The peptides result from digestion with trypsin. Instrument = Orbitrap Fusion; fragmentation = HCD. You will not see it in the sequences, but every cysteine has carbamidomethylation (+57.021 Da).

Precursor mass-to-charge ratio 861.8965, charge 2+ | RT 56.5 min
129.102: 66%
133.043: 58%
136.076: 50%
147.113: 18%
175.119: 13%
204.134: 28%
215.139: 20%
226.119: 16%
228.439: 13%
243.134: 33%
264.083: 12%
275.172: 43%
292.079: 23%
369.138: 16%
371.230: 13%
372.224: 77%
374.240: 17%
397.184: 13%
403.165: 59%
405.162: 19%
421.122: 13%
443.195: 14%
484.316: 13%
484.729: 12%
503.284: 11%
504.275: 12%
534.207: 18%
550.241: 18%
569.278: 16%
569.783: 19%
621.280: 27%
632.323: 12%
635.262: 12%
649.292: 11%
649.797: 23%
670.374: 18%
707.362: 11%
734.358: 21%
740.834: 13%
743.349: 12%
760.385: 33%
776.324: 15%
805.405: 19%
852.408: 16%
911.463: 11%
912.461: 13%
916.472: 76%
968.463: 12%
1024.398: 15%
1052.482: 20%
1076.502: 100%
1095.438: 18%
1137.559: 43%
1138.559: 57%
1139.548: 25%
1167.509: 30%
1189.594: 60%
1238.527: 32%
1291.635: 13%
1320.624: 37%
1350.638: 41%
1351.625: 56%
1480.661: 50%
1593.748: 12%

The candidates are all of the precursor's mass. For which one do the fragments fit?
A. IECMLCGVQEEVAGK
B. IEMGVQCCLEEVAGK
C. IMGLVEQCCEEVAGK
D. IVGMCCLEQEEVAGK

Result: A, IECMLCGVQEEVAGK.

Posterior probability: 99%
Explained peaks:
- y(10), 1076.502
- y(9), 916.472
- y(1)-H2O, 129.102
- y(11), 1189.594
- b(3), 403.165
- immonium C(cam), 133.043
- y(13), 1480.661
- y(3), 275.172
- y(12), 1320.624
- y(7), 760.385
- b(2), 243.134
- y(2), 204.134
- a(2), 215.139
- internal CML, 405.162
- b(4), 534.207
- y(1), 147.113
- y(4), 374.240
- y(13)++, 740.834
- internal ECM, 421.122
- y(7)-NH3, 743.349
- y(6), 632.323
- y(5), 503.284